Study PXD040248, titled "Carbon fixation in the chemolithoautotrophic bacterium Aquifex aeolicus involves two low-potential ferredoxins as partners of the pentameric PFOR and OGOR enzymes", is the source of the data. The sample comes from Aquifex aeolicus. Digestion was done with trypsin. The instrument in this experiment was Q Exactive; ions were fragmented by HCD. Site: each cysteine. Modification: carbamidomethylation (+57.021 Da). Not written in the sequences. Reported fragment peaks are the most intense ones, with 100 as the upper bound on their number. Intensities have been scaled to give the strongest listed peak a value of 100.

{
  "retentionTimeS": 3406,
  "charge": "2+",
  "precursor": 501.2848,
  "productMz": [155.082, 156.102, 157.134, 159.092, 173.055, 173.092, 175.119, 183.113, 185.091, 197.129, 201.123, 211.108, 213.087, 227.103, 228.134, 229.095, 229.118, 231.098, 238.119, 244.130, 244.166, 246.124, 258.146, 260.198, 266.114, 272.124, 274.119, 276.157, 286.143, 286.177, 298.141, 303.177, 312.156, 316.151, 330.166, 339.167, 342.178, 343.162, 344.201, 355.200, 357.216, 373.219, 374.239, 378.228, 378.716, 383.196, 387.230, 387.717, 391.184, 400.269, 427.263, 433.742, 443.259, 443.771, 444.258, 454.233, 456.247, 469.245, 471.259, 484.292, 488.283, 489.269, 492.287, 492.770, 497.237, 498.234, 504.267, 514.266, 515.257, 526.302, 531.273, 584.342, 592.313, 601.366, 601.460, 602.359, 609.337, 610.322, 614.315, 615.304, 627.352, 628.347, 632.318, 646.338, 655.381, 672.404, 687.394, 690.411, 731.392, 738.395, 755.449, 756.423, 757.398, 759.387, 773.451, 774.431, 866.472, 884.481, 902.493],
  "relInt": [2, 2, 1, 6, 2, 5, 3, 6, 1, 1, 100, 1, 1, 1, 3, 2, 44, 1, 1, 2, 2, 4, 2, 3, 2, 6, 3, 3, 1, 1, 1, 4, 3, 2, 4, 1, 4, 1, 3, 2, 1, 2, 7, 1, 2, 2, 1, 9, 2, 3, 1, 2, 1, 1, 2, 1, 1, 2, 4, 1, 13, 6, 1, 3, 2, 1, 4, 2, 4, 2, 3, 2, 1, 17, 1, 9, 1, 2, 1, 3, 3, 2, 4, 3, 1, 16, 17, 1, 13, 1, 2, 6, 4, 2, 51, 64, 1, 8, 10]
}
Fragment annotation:
155.082: int(TA-H2O)
173.092: int(TA)
201.123: a2
211.108: b2-H2O
213.087: int(ET-H2O)
228.134: int(LN)
229.095: int(NN)
229.118: b2
231.098: int(ET)
260.198: y2
286.177: int(TAL)
312.156: b3-H2O
330.166: b3
342.178: int(LNN)
357.216: y3-NH3
374.239: y3
378.228: y7-H2O²⁺
378.716: y7-NH3²⁺
383.196: b4-H2O
387.230: y7²⁺
471.259: y4-NH3
488.283: y4
492.770: prec-NH3²⁺
584.342: y5-NH3
601.366: y5
610.322: b6-H2O
655.381: y6-NH3
672.404: y6
756.423: y7-NH3
773.451: y7
884.481: y8-H2O
902.493: y8
Sequence: VETALNNLK - high
Modifications: none; Molecular formula: C43H76N12O15; Calculated mass: 1000.5553 Da; Precursor error: -0.3 ppm; Backbone bonds with an ion: 7 of 8; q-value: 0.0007; Source protein: Uncharacterized protein aq_2088 (aq_2088, O67861); Organism: Aquifex aeolicus; Neutral mass: 1000.555 Da; Order not shown by the fragments: L8-K9